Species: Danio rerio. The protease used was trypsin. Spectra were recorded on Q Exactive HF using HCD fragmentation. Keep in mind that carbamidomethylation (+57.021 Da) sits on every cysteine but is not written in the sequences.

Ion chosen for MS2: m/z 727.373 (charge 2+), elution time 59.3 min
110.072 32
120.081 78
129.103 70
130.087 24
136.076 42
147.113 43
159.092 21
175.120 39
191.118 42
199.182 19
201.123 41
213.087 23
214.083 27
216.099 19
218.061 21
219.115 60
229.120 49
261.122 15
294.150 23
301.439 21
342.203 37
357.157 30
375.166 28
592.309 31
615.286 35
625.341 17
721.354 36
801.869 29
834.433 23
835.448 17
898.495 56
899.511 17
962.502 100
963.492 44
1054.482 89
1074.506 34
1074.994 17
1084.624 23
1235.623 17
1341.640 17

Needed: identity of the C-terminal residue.
K (lysine).

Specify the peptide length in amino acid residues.
The peptide has 14 residues.

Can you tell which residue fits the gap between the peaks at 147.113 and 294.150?
Delta = 147.037; match: methionine (M) with oxidation (residue mass 147.035).

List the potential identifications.
AFSSVGALEGQLM(ox)K 99%

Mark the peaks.
m/z 120.08: Imm-F
m/z 129.10: y1-H2O
m/z 130.09: y1-NH3
m/z 147.11: y1
m/z 191.12: a2
m/z 219.12: b2
m/z 294.15: y2
m/z 375.17: b4-H2O
m/z 592.31: y5
m/z 721.35: y6
m/z 834.43: y7
m/z 898.50: y9-CH4SO
m/z 962.50: y9
m/z 1235.62: y12

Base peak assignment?
The ion observed at m/z 962.502 is y9. It represents the last 9 residues (GALEGQLMK), charge 1+.

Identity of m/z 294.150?
What appears at m/z 294.150 is y2, namely the last 2 residues (MK), charge 1+.

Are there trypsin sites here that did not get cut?
No site was missed.

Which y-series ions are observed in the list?
y1, y2, y5, y6, y7, y9 and y12.